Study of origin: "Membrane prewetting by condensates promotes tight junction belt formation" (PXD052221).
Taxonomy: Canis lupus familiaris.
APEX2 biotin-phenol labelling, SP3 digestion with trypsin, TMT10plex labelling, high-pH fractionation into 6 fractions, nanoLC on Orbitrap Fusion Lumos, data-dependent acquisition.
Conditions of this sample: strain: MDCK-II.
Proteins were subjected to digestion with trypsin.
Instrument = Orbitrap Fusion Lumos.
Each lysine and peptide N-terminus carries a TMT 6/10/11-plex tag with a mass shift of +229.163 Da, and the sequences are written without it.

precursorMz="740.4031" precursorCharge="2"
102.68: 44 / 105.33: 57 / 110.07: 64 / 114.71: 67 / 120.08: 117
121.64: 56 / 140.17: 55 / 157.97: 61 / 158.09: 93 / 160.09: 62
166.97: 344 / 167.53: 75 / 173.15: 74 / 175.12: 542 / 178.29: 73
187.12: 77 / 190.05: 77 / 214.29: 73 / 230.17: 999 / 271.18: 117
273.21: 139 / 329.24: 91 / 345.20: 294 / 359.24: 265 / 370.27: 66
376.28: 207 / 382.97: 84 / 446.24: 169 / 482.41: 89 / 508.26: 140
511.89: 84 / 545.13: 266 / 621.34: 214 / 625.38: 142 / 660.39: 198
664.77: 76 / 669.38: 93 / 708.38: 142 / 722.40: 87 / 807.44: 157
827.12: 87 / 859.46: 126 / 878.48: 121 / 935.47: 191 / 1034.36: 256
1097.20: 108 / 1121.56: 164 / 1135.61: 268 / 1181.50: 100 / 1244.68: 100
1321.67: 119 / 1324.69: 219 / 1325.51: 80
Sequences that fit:
1. DYLSVAQDALR (near certain, 99%)
Modifications: only the fixed ones; Theoretical neutral mass: 1478.7932 Da; Error: -1.0 ppm; Share of listed intensity explained: 45%; Cleavages seen: 8 of 10; Source protein: WW and C2 domain containing 2 (WWC2, A0A8C0Q7M0); Residues: 102-112; Observed mass: 1478.792 Da; Order not fixed by the main ion series: Q7-D8, A9-L10
Annotation:
158.09 → y1-NH3
175.12 → y1
230.17 → intact tag
271.18 → y2-NH3
345.20 → b1
359.24 → y3
508.26 → b2
621.34 → b3
708.38 → b4
807.44 → b5
859.46 → y8
878.48 → b6
1121.56 → b8
1135.61 → y10